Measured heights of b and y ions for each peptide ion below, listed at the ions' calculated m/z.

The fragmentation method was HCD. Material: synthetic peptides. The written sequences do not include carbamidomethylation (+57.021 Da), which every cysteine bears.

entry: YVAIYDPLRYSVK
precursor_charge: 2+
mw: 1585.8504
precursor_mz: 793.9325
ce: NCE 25
mzs: [147.113, 246.181, 263.139, 333.213, 334.176, 431.761, 447.260, 489.274, 496.277, 570.806, 610.324, 627.348, 652.378, 662.867, 671.346, 712.401, 725.350, 765.462, 862.515, 935.487, 977.541, 1091.588, 1140.605, 1253.689, 1324.726, 1341.684, 1440.752]
intensities: [1958, 947, 4319, 462, 7803, 400, 2681, 106, 574, 595, 528, 2091, 383, 6572, 350, 994, 2671, 105, 10000, 110, 2737, 419, 6084, 1842, 3149, 783, 1752]
ion: ["y1", "y2", "b2", "y3", "b3", "y7++", "b4", "y8++", "y4", "y9++", "b5", "y10++", "y5", "y11++", "b11++", "y12++", "b6", "y6", "y7", "b8", "y8", "b9", "y9", "y10", "y11", "b11", "b12"]

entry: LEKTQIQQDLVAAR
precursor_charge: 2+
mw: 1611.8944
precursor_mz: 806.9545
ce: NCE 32
mzs: [175.119, 243.134, 246.156, 317.193, 371.229, 416.262, 472.277, 529.346, 600.335, 644.373, 685.891, 713.419, 750.412, 772.431, 900.490, 1013.574, 1084.563, 1141.632, 1242.680, 1370.775]
intensities: [2063, 866, 462, 2671, 1021, 969, 2590, 2430, 1644, 1638, 8472, 1821, 994, 3489, 10000, 7544, 259, 5640, 8574, 427]
ion: ["y1", "b2", "y2", "y3", "b3", "y4", "b4", "y5", "b5", "y6", "y12++", "b6", "y13++", "y7", "y8", "y9", "b9", "y10", "y11", "y12"]

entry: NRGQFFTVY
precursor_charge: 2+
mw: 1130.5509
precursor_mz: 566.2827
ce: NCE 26
mzs: [182.081, 228.619, 271.151, 281.150, 302.154, 328.173, 375.688, 382.197, 426.212, 456.231, 475.746, 529.266, 603.300, 676.334, 750.368, 851.416, 861.414, 950.484]
intensities: [10000, 18, 381, 5747, 203, 138, 951, 731, 6465, 1549, 1174, 286, 2430, 67, 3748, 10000, 17, 6821]
ion: ["y1", "b4++", "b2", "y2", "b5++", "b3", "b6++", "y3", "b7++", "b4", "b8++", "y4", "b5", "y5", "b6", "b7", "y7", "b8"]

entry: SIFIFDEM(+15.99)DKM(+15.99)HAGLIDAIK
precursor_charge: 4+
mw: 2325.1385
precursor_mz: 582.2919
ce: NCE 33
mzs: [147.113, 201.123, 260.197, 331.234, 348.192, 446.261, 535.265, 559.345, 606.842, 622.631, 660.325, 664.356, 709.348, 729.451, 737.873, 800.488, 802.395, 852.414, 859.908, 933.442, 937.547]
intensities: [5312, 10000, 1786, 4502, 2351, 1754, 395, 1136, 1515, 3291, 987, 1149, 580, 3992, 495, 2361, 1075, 391, 2620, 4412, 1322]
ion: ["y1", "b2", "y2", "y3", "b3", "y4", "y14+++", "y5", "y11++", "y16+++", "y17+++", "y12++", "y18+++", "y7", "y13++", "y8", "y14++", "b7", "y15++", "y16++", "y9"]

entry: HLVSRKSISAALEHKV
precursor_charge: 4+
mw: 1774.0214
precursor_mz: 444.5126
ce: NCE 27
mzs: [118.086, 192.124, 246.181, 251.150, 256.645, 297.180, 313.187, 348.706, 350.219, 360.549, 361.227, 383.240, 384.224, 384.228, 404.743, 461.285, 504.801, 508.967, 510.623, 512.283, 540.320, 546.661, 553.321, 575.838, 625.367, 632.380, 696.404, 696.902, 713.412, 767.441]
intensities: [6284, 685, 2203, 4014, 404, 444, 2905, 1582, 618, 795, 303, 3337, 1875, 1875, 322, 551, 1223, 1910, 712, 4099, 3887, 2015, 4441, 10000, 3428, 1526, 1616, 485, 919, 465]
ion: ["y1", "y3++", "y2", "b2", "y4++", "b5++", "y5++", "y6++", "b3", "b10+++", "b6++", "y3", "y7++", "b11+++", "b7++", "b8++", "b9++", "y14+++", "b14+++", "y4", "b10++", "y15+++", "b15+++", "b11++", "y5", "b12++", "y6", "b13++", "y13++", "y7"]

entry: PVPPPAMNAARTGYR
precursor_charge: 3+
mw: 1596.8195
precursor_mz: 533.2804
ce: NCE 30
mzs: [175.119, 197.128, 294.181, 496.251, 520.259, 555.777, 604.304, 652.830, 701.356, 750.891]
intensities: [227, 1249, 77, 83, 240, 486, 6887, 5942, 10000, 367]
ion: ["y1", "b2", "b3", "y4", "y9++", "y10++", "y11++", "y12++", "y13++", "y14++"]

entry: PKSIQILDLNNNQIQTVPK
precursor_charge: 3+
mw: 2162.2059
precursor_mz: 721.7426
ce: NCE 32
mzs: [147.113, 157.097, 226.155, 244.166, 277.668, 313.187, 334.211, 343.234, 390.753, 426.271, 444.282, 448.266, 464.267, 521.288, 554.330, 561.830, 572.340, 578.309, 618.851, 667.414, 675.872, 685.424, 739.902, 780.498, 813.483, 895.525, 927.526, 1008.609, 1041.569, 1122.652, 1155.612, 1236.695, 1350.738, 1383.723]
intensities: [1136, 58, 2194, 10000, 97, 333, 300, 809, 79, 419, 1068, 1287, 86, 46, 1222, 226, 1632, 91, 247, 1808, 463, 1711, 487, 859, 595, 1332, 714, 587, 517, 306, 387, 184, 131, 123]
ion: ["y1", "b3++", "b2", "y2", "b5++", "b3", "b6++", "y3", "b7++", "b4", "y4", "b8++", "y8++", "y9++", "b5", "b10++", "y5", "y10++", "b11++", "b6", "b12++", "y6", "b13++", "b7", "y7", "b8", "y8", "b9", "y9", "b10", "y10", "b11", "b12", "y12"]

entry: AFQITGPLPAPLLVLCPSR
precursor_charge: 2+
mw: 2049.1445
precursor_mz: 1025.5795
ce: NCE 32
mzs: [219.113, 347.171, 359.204, 460.255, 519.234, 715.377, 731.387, 1054.608, 1222.698, 1432.834, 1489.856, 1590.904]
intensities: [1240, 6411, 1692, 1431, 1918, 1130, 1331, 2769, 10000, 6147, 5908, 3779]
ion: ["b2", "b3", "y3", "b4", "y4", "b7", "y6", "y9", "y11", "y13", "y14", "y15"]

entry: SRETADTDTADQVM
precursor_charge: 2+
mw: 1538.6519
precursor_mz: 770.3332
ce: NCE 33
mzs: [150.058, 244.140, 249.127, 373.183, 377.185, 381.175, 438.688, 474.231, 489.212, 524.731, 545.268, 582.244, 646.273, 660.295, 695.808, 761.342, 876.369, 977.417, 1048.454, 1163.481, 1291.540, 1390.608]
intensities: [3081, 677, 3577, 392, 300, 531, 1250, 950, 5820, 1709, 1823, 2712, 557, 6406, 1323, 2778, 9541, 4734, 5239, 10000, 7622, 240]
ion: ["y1", "b2", "y2", "b3", "y3", "b7++", "b8++", "b4", "b9++", "b10++", "b5", "b11++", "b12++", "b6", "b13++", "b7", "b8", "b9", "b10", "b11", "b12", "b13"]

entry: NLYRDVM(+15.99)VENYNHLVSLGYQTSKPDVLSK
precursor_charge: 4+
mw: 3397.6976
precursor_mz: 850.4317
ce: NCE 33
mzs: [147.113, 228.134, 234.145, 347.229, 381.201, 391.198, 437.256, 446.297, 454.718, 487.779, 504.253, 547.299, 551.809, 561.324, 626.305, 633.340, 658.377, 661.851, 662.326, 707.327, 718.393, 761.394, 761.909, 786.472, 811.443, 832.878, 867.985, 873.504, 889.420, 908.429, 936.515, 938.954, 974.552, 982.470, 1007.498, 1067.523, 1102.610, 1136.541, 1527.690]
intensities: [5640, 2089, 8408, 2316, 527, 610, 588, 4092, 1460, 1219, 907, 719, 992, 797, 698, 997, 10000, 870, 1425, 597, 809, 1663, 1503, 2141, 1810, 5728, 1697, 3518, 3083, 2158, 998, 3298, 4729, 1842, 1799, 4146, 1277, 1881, 1493]
ion: ["y1", "b2", "y2", "y3", "b6++", "b3", "y8++", "y4", "b7++", "y9++", "b8++", "b4", "y10++", "y5", "b15+++", "y11++", "y6", "y12++", "b5", "b11++", "y13++", "b6", "y14++", "y7", "y15++", "b13++", "y16++", "y8", "b14++", "b7", "y17++", "b15++", "y9", "b16++", "b8", "b18++", "y10", "b9", "b12"]

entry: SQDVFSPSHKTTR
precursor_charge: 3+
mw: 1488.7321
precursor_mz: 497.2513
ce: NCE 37
mzs: [175.119, 216.098, 321.688, 331.125, 365.204, 377.214, 413.730, 457.246, 505.309, 530.780, 580.315, 607.794, 637.828, 642.368, 729.400, 826.453, 913.485, 1060.553]
intensities: [6680, 4653, 3296, 3293, 1595, 2668, 10000, 7500, 3777, 2683, 914, 410, 1191, 2988, 3130, 9761, 4761, 2664]
ion: ["y1", "b2", "y5++", "b3", "y6++", "y3", "y7++", "y8++", "y4", "y9++", "y10++", "b11++", "y11++", "y5", "y6", "y7", "y8", "y9"]